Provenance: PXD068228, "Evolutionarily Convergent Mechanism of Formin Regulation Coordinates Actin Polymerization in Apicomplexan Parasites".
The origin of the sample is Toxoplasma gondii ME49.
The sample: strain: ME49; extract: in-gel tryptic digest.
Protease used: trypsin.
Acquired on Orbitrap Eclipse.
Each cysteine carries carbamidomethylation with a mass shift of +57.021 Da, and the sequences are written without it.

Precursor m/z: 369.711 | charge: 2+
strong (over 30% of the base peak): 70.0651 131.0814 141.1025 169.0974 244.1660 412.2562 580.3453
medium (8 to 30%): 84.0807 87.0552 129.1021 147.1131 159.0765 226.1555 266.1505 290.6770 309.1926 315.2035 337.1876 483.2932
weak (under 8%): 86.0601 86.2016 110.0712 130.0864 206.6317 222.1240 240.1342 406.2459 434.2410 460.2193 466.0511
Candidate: SAPAPAPK [firm]
Elemental formula: C33H55N9O10 | Calculated mass: 737.4072 Da | Matched intensity: 95% | Backbone bonds with an ion: 6 of 7 | Observed mass: 737.407 Da | Residues the ladder does not order: S1-A2
Matched peaks:
y1	147.1131
y2	244.1660
y3	315.2035
y4	412.2562
y4++	206.6317
y5	483.2932
y6	580.3453
y6++	290.6770
b2	159.0765
y1-H2O	129.1021
y1-NH3	130.0864
y2-H2O	226.1555
a2	131.0814
internal-AP-CO	141.1025
internal-AP	169.0974
internal-APA	240.1342
internal-PAP	266.1505
internal-APAP	337.1876
internal-PAPAP	434.2410
imm P	70.0651
imm K-NH3	84.0807